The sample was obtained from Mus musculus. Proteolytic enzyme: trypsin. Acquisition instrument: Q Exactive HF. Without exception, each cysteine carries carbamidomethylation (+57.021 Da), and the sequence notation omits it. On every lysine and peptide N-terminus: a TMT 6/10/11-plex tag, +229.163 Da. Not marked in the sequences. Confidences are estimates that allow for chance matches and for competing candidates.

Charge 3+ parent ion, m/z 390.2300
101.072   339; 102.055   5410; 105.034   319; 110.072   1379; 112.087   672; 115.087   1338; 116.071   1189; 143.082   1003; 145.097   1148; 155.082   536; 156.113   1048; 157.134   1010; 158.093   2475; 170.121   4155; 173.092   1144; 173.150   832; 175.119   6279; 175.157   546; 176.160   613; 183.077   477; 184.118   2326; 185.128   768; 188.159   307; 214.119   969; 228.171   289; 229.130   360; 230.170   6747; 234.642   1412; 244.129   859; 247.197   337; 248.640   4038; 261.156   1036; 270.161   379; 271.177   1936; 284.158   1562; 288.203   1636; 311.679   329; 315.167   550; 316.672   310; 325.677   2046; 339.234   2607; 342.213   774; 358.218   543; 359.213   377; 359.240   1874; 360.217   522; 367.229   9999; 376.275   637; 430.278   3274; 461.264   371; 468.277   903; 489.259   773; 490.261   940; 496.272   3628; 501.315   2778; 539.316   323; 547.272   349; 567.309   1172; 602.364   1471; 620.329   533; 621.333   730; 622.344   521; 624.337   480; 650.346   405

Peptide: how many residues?
A total of 9 residues.

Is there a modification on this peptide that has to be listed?
No reportable modification.

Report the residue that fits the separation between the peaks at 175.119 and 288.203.
The two peaks differ by 113.084; this matches leucine or isoleucine (L/I), residue mass 113.084.

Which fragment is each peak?
175.119 [y1 +R], 288.203 [y2 +L], 359.240 [y3 +A], 430.278 [y4 +A], 501.315 [y5 +A], 602.364 [y6 +T], 367.229 [b1 +H], 184.118 [b1 2+], 567.309 [b3 +AE], 284.158 [b3 2+], 158.093 [y1-NH3], 271.177 [y2-NH3], 342.213 [y3-NH3], 650.346 [b4-H2O], 325.677 [b4-H2O 2+], 339.234 [a1], 539.316 [a3], 115.087 [int AA-CO], 143.082 [int AA], 145.097 [int TA-CO], 155.082 [int TA-H2O], 157.134 [int AL-CO], 173.092 [int TA], 185.128 [int AL], 214.119 [int AAA], 244.129 [int TAA], 315.167 [int TAAA], 102.055 [imm E], 110.072 [imm H], 112.087 [imm R-NH3], 230.170 [intact tag]

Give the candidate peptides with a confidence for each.
HAETAAALR (90%)

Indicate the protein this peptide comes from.
Zinc finger protein 692 (Znf692, Q3U381), residues 438 to 446 (shared; other genes: 1).